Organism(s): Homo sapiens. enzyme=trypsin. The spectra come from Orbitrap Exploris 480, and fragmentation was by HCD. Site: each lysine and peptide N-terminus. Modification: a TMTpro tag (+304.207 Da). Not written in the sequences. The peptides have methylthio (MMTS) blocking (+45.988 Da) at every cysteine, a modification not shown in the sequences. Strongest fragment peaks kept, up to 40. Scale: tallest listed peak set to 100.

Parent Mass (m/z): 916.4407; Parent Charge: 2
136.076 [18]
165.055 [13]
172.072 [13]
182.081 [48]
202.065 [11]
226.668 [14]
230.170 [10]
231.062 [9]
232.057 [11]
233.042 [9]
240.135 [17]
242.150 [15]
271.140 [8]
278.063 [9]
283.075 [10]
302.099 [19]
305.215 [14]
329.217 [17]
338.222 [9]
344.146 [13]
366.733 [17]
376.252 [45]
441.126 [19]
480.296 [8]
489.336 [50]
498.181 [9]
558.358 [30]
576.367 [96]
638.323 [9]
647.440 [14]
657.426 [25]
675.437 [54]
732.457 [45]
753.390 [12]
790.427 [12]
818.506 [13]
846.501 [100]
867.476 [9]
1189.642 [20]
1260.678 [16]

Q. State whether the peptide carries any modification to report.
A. No, none.

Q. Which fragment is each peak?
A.
mz,ion
182.08,y1
376.25,b1
489.34,b2
576.37,b3
675.44,b4
732.46,b5
846.50,b6
1189.64,b9
1260.68,b10
441.13,y3-H2O
558.36,b3-H2O
657.43,b4-H2O
647.44,a4
818.51,a6
172.07,GN internal
231.06,DD internal
242.15,LQ internal
271.14,VGN internal
278.06,QC internal
302.10,DDA internal
344.15,IDD internal
136.08,Imm-Y
305.22,tag ion

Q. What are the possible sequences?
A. ALSVGNIDDALQCY, very strong

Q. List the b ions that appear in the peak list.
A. b1, b2, b3, b4, b5, b6, b9 and b10.

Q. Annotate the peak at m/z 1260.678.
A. The ion at m/z 1260.678 is b10, corresponding to the first 10 residues (ALSVGNIDDA), charge 1+.

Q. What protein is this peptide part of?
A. Stress-induced-phosphoprotein 1 (STIP1, P31948), residues 14 to 27.